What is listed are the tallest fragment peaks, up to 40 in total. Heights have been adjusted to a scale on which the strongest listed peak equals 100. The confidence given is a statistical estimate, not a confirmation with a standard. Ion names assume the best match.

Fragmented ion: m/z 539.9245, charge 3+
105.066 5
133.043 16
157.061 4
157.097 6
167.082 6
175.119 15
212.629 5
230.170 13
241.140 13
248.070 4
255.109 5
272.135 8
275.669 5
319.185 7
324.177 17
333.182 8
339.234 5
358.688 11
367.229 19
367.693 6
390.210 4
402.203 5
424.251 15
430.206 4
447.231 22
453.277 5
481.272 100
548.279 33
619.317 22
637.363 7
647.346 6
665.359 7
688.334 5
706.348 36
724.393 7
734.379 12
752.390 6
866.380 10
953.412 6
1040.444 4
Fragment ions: 175.119 y(1) +R, 390.210 y(3) +TN, 447.231 y(4) +G, 548.279 y(5) +T, 619.317 y(6) +A, 706.348 y(7) +S, 866.380 y(8) +C(cam), 953.412 y(9) +S, 1040.444 y(10) +S, 367.229 b(1) +(tmt)-H, 424.251 b(2) +G, 212.629 b(2)++, 481.272 b(3) +G, 241.140 b(3)++, 665.359 b(5) +PS, 333.182 b(5)++, 752.390 b(6) +S, 272.135 y(2)-NH3, 430.206 y(4)-NH3, 688.334 y(7)-H2O, 647.346 b(5)-H2O, 324.177 b(5)-H2O++, 734.379 b(6)-H2O, 367.693 b(6)-H2O++, 339.234 a(1), 453.277 a(3), 637.363 a(5), 724.393 a(6), 248.070 internal SC(cam), 133.043 C(cam) immonium, 230.170 whole tag
Sequences that fit: {"(tmt)-HGGPSSC(cam)SATGTNR": 0.99}
Formula: C60[13C]4H105N22[15N]O24S
Precursor mass error: -0.7 ppm
Bonds covered: 12 of 13
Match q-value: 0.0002
Protein: Protease 1 (P15636)
Location: 415-428
Order not shown by the fragments: T12-N13

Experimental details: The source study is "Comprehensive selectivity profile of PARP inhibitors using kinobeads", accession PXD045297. Material from Homo sapiens was analysed. Sample details: material: lysate mix of HEK293, K-562, HepG2 cells and placenta; method: kinobeads pull-down, TMT labelled. The enzyme used for digestion was trypsin.